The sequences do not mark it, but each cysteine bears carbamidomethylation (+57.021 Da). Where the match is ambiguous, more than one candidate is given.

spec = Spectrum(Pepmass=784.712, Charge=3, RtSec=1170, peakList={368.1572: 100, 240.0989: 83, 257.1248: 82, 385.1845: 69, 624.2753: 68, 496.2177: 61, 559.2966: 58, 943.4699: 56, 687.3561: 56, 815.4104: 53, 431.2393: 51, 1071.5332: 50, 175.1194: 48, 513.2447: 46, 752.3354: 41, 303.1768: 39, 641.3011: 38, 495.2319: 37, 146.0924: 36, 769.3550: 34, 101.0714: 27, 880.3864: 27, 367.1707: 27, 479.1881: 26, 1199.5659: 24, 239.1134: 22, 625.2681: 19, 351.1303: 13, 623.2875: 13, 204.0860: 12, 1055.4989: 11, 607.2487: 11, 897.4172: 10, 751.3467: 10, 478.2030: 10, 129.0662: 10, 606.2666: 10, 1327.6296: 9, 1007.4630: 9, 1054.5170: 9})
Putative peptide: QQQQQQQQQQQQQQQQQR [very strong, 99%]
Modifications: none; Chemical formula: C91H150N38O36; Monoisotopic mass: 2351.1075 Da; Observed mass: 2351.114 Da; Stretches of unproven order: none
Ion assignments: 175.1194 y1, 303.1768 y2, 431.2393 y3, 559.2966 y4, 687.3561 y5, 815.4104 y6, 943.4699 y7, 1071.5332 y8, 1327.6296 y10, 257.1248 b2, 385.1845 b3, 513.2447 b4, 641.3011 b5, 769.3550 b6, 897.4172 b7, 1054.5170 y8-NH3, 239.1134 b2-H2O, 240.0989 b2-NH3, 367.1707 b3-H2O, 368.1572 b3-NH3, 495.2319 b4-H2O, 496.2177 b4-NH3, 623.2875 b5-H2O, 624.2753 b5-NH3, 751.3467 b6-H2O, 752.3354 b6-NH3, 880.3864 b7-NH3, 1007.4630 b8-H2O, 101.0714 a1

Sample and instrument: The analysed material came from Homo sapiens. Sample details: material: colorectal tissue, microdissected cells (FFPE); clinical group: adenoma. These are HCD spectra.